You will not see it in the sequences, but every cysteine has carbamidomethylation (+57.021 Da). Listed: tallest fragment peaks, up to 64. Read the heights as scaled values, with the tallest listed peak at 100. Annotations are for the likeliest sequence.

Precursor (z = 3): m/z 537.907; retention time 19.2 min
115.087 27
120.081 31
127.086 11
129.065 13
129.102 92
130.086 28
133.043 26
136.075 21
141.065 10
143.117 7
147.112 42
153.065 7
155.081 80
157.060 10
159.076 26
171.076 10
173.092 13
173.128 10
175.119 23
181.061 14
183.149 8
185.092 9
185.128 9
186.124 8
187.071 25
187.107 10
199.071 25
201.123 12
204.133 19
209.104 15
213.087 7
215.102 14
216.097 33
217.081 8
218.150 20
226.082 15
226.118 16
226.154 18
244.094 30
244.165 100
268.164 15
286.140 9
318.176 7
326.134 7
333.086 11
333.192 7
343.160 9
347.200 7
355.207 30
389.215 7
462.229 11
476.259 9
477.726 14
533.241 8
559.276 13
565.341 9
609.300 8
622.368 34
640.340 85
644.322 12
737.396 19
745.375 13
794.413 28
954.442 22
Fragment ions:
y1-H2O	129.10
y1-NH3	130.09
imm. C(cam)	133.04
y1	147.11
y2-NH3	201.12
a2	216.10
y2	218.15
b2-H2O	226.08
b2	244.09
int(GPI)	268.16
int(VDA)	286.14
b3-NH3	326.13
int(CGD)	333.09
b3	343.16
y3	355.21
y9++	477.73
y10-H2O++	533.24
y5	565.34
y6	622.37
y7	737.40
y8	794.41
y9	954.44
Best hit: NEVDAECGDGPIHAK
Match probability: 99%
PTMs: only the fixed ones
Elemental formula: C65H102N20O26S
Monoisotopic mass: 1610.6995 Da
Cleavages seen: 10 of 14
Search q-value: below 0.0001
Taxon: Phaeodactylum tricornutum
Measured neutral mass: 1610.699 Da

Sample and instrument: The biological material was derived from Phaeodactylum tricornutum. Sample details: material: cells. Digestion: trypsin. What were the spectra measured on? Q Exactive Plus.